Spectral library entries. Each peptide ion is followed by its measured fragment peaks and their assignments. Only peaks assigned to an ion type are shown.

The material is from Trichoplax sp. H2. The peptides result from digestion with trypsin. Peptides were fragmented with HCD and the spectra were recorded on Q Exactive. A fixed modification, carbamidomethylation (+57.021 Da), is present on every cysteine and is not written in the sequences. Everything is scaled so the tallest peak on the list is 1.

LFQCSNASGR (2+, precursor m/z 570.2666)
84.045;0.30 [Q-NH3 immonium]
86.097;0.75 [L/I immonium]
101.071;0.55 [Q immonium]
120.081;0.94 [F immonium]
131.081;0.06 [internal-AS-CO]
133.043;0.05 [C(cam) immonium]
158.092;0.03 [y_1-NH3]
159.076;0.12 [internal-AS]
175.119;0.23 [y_1]
202.084;0.04 [internal-SN]
232.140;0.13 [y_2]
233.164;1.00 [a_2]
261.160;0.28 [b_2]
276.134;0.24 [internal-FQ]
289.096;0.04 [internal-QC]
319.172;0.24 [y_3]
389.219;0.04 [b_3]
390.208;0.20 [y_4]
431.184;0.61 [y_8-H2O^2+]
504.253;0.12 [y_5]
591.287;0.38 [y_6]
751.313;0.81 [y_7]
861.358;0.04 [y_8-H2O]
879.374;0.39 [y_8]
Probability: 0.99

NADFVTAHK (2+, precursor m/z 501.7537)
72.081;0.15 [V immonium]
74.061;0.09 [T immonium]
84.081;0.28 [K-NH3 immonium]
87.056;0.24 [a_1]
88.040;0.41 [D immonium]
101.108;0.02 [K immonium]
110.071;0.33 [H immonium]
120.081;0.34 [F immonium]
129.102;0.38 [y_1-H2O]
130.087;0.12 [y_1-NH3]
147.113;0.19 [y_1]
158.092;1.00 [a_2]
159.076;0.04 [internal-AD-CO]
168.076;0.03 [b_2-H2O]
169.061;0.11 [b_2-NH3]
186.087;0.64 [b_2]
187.071;0.02 [internal-AD]
209.103;0.04 [internal-AH]
219.149;0.02 [internal-FV-CO]
235.108;0.07 [internal-DF-CO]
247.144;0.02 [internal-FV]
263.102;0.03 [internal-DF]
266.161;0.16 [y_2-H2O]
283.103;0.03 [b_3-H2O]
284.086;0.03 [b_3-NH3]
284.171;0.25 [y_2]
301.114;0.16 [b_3]
310.150;0.04 [internal-TAH]
334.140;0.03 [internal-ADF]
342.693;0.02 [y_6-H2O^2+]
351.699;0.07 [y_6^2+]
355.207;0.12 [y_3]
409.215;0.04 [y_7^2+]
444.733;0.03 [y_8^2+]
448.184;0.02 [b_4]
456.256;0.27 [y_4]
493.242;0.04 [p-NH3^2+]
537.318;0.03 [y_5-H2O]
555.325;0.20 [y_5]
702.391;0.19 [y_6]
817.420;0.21 [y_7]
Probability: 0.99